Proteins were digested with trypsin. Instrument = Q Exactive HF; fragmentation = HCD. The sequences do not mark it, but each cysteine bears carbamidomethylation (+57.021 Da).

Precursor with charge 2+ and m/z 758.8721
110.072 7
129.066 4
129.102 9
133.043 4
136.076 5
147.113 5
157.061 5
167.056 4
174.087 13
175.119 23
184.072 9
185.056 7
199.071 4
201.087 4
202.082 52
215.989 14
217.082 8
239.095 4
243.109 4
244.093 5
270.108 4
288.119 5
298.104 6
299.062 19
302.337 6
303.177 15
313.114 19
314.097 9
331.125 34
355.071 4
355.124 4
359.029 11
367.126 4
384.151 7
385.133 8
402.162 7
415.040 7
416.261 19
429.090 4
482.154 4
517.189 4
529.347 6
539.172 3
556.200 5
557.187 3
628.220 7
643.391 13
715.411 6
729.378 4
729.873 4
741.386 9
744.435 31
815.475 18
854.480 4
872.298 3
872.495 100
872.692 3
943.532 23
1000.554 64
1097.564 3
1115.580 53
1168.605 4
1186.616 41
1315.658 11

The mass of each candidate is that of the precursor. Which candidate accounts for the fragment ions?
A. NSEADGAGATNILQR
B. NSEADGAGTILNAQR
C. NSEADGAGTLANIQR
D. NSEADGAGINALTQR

A, peptide NSEADGAGATNILQR.

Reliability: confident
Ions assigned: 872.495 -> y8 | 1000.554 -> y10 | 1115.580 -> y11 | 202.082 -> b2 | 1186.616 -> y12 | 331.125 -> b3 | 744.435 -> y6 | 175.119 -> y1 | 943.532 -> y9 | 416.261 -> y3 | 313.114 -> b3-H2O | 815.475 -> y7 | 303.177 -> y2 | 174.087 -> a2 | 643.391 -> y5 | 1315.658 -> y13 | 184.072 -> b2-H2O | 314.097 -> b3-NH3 | 385.133 -> b4-NH3 | 217.082 -> int. SE | 185.056 -> b2-NH3 | 402.162 -> b4 | 384.151 -> b4-H2O | 628.220 -> b7-NH3 | 529.347 -> y4 | 288.119 -> int. SEA | 244.093 -> int. ADG | 556.200 -> b6-H2O | 1168.605 -> y12-H2O | 270.108 -> int. SEA-H2O | 129.066 -> int. GA | 517.189 -> b5 | 201.087 -> int. EA | 199.071 -> int. SE-H2O | 854.480 -> y8-H2O | 1097.564 -> y11-H2O | 557.187 -> b6-NH3